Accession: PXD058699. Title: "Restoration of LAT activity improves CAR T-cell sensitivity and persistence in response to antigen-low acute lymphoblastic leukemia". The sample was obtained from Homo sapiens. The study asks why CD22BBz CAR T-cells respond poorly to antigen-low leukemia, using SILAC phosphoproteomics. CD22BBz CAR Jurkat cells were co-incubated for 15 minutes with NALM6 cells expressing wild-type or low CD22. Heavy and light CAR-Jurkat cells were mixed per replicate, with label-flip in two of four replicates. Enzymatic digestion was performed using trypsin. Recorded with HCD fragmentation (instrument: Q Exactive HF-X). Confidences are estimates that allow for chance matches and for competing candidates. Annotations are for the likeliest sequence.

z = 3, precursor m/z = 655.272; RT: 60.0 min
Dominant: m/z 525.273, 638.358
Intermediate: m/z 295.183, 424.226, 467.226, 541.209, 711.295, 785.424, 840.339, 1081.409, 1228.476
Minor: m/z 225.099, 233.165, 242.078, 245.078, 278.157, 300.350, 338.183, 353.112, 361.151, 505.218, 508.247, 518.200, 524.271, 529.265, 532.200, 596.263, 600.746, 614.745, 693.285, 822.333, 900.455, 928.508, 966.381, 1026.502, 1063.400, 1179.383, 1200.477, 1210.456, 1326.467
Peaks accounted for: y2 (295.183) | y3 (424.226) | y4 (525.273) | y5 (638.358) | y6 (785.424) | y7 (900.455) | b2 (225.099) | b3 (338.183) | b4 (467.226) | b5 (596.263) | b6 (711.295) | b7 (840.339) | b10 (1179.383) | y2-NH3 (278.157) | y4-NH3 (508.247) | y9-H3PO4 (1026.502) | b6-H2O (693.285) | b7-H2O (822.333) | b9-H3PO4 (966.381) | b10-H3PO4 (1081.409) | b10-H3PO4 2+ (541.209) | b11-H3PO4 (1228.476) | b11-H3PO4 2+ (614.745) | internal ED (245.078)
Peptide candidates:
  HSLEEDEGS[+79.9663]DFITENR[+6.0201] 99%
Mods: phosphorylation on S9 and a heavy SILAC label on R16; Molecular formula: C71[13C]6H117N22O36P; Calculated monoisotopic mass: 1962.7940 Da; Bonds covered: 12 of 15; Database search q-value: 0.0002; From protein: Gamma-taxilin (TXLNG, Q9NUQ3); Precursor neutral mass: 1962.794 Da